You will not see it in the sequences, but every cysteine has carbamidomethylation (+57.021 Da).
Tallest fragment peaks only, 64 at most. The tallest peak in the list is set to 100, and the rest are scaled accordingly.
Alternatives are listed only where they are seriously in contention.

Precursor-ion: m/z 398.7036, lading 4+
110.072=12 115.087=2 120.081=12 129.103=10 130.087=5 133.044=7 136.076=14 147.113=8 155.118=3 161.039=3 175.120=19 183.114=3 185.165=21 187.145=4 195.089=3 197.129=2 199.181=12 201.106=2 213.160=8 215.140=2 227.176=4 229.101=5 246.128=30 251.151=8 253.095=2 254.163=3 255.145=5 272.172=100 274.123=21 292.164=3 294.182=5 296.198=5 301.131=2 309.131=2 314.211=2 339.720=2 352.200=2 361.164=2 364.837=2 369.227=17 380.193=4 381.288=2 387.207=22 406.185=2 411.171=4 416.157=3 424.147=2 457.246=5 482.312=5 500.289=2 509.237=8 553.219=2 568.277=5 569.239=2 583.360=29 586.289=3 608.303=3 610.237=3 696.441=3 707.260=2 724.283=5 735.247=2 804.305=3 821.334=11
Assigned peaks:
110.072: imm H
133.044: a1
136.076: imm Y
175.120: y1
195.089: internal-GH
199.181: internal-LL-CO
227.176: internal-LL
246.128: a2
253.095: internal-HD
254.163: y2-H2O
255.145: y2-NH3
272.172: y2
274.123: b2
301.131: internal-HY
309.131: internal-NGH
364.837: y9+++
387.207: b3
406.185: internal-PNGH
416.157: internal-YHD
500.289: b4
553.219: internal-HYHD
Top candidate: CLLLPNGHYHDPR, probability 0.55

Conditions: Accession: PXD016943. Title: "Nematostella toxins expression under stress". The sample under study is from Nematostella vectensis. The study asks how abiotic stress affects venom (toxin) production in the sea anemone Nematostella vectensis from populations along a latitudinal cline. For proteomics, female polyps from a Massachusetts and a North Carolina population were exposed to a combined stress (heat, salinity, UV) or kept at control conditions, and their proteomes were compared by label-free quantification, with control and stress samples run in pairs and technical triplicates. Sample details: material: whole polyps (3 females pooled); strain: North Carolina population; treatment: control (20 °C, normal conditions). The peptides come from proteins digested with trypsin. Instrument: Q Exactive, HCD.